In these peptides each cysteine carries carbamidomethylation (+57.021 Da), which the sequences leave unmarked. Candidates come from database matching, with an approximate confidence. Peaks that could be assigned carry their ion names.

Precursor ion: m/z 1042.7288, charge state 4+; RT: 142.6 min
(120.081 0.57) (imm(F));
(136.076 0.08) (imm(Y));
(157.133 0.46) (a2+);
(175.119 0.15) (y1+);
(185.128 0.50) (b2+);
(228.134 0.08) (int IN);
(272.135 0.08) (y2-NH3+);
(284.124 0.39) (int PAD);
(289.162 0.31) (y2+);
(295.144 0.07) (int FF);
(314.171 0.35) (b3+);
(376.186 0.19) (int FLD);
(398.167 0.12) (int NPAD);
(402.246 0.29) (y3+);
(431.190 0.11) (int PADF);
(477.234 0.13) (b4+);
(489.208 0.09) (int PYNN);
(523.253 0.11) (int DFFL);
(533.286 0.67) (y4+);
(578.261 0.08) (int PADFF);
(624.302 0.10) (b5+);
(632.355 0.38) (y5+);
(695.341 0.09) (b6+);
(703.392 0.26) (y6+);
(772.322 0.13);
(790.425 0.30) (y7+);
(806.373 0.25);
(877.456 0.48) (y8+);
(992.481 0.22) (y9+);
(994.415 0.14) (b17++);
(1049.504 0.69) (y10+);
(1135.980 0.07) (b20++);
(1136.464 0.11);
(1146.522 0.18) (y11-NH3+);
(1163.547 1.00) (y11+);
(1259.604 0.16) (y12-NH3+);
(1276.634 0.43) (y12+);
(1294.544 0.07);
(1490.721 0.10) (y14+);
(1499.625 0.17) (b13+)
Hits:
1) ALEYFASAGYHCEPYNNPADFFLDVINGDSSAVMLNR: very strong
Calculated monoisotopic mass: 4166.8779 Da | Mass error: +2.0 ppm | Matched intensity: 94% | Backbone bonds with an ion: 21 of 36 | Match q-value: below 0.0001 | Observed mass: 4166.886 Da

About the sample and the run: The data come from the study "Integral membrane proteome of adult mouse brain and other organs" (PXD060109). Organism of origin: Mus musculus. The sample: genotype: wild type; material: kidney; extract: integral membrane fraction (carbonate-extracted); time: adult. Digestion of the proteins employed trypsin.